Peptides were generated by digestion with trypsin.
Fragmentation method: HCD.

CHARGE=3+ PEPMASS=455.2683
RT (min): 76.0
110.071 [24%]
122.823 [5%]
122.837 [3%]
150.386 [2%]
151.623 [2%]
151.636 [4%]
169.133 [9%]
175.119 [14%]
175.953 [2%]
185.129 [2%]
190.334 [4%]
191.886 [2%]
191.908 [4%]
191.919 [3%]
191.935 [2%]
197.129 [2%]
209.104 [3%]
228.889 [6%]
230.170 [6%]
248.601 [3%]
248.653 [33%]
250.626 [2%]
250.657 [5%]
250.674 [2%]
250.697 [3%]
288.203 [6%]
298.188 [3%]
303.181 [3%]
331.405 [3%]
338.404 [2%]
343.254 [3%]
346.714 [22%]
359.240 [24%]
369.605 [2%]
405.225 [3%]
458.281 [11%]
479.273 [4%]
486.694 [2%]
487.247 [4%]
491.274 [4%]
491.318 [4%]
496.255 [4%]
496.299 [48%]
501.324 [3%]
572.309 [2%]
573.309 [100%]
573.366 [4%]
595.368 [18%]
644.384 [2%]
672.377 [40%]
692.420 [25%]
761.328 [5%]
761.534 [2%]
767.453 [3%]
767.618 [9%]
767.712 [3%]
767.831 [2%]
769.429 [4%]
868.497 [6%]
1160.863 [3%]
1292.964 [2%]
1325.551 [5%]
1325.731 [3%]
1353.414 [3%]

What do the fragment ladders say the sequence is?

A neutral mass of 1362.783 Da follows from the precursor at m/z 455.2683 with charge 3+.

Reading the y ions from the C-terminus, with water plus a proton (19.018) as the start:
y1 175.119: +156.101 = R
y2 288.203: +113.084 = L/I
y3 359.240: +71.037 = A
y4 496.299: +137.059 = H
y5 595.368: +99.069 = V
y6 692.420: +97.052 = P
Going from the last y ion to the whole peptide (MH+): 671.37 = a stretch that the mass alone does not identify

For the b series, read from the N-terminus and start from a proton (1.007):
b1 343.254: +342.247 = L/I with the terminal +229.16
b2 458.281: +115.027 = D
b3 573.309: +115.028 = D
b4 672.377: +99.068 = V
b5 769.429: +97.052 = P
b6 868.497: +99.068 = V

Answer: the peptide is [TMT6plex]-IDDVPVHAIR, with calculated mass 1362.782 Da. Telling L from I takes more than these masses.

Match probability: 99%
Fragment annotation:
H immonium 110.071
int. VP-CO 169.133
y(1) 175.119
int. AI 185.129
int. VP 197.129
int. HA 209.104
whole tag 230.170
y(4)++ 248.653
y(2) 288.203
y(5)++ 298.188
b(1) 343.254
y(6)++ 346.714
y(3) 359.240
int. PVHA 405.225
b(2) 458.281
y(4)-NH3 479.273
y(4) 496.299
b(3) 573.309
y(5) 595.368
a(4) 644.384
b(4) 672.377
y(6) 692.420
b(5) 769.429
b(6) 868.497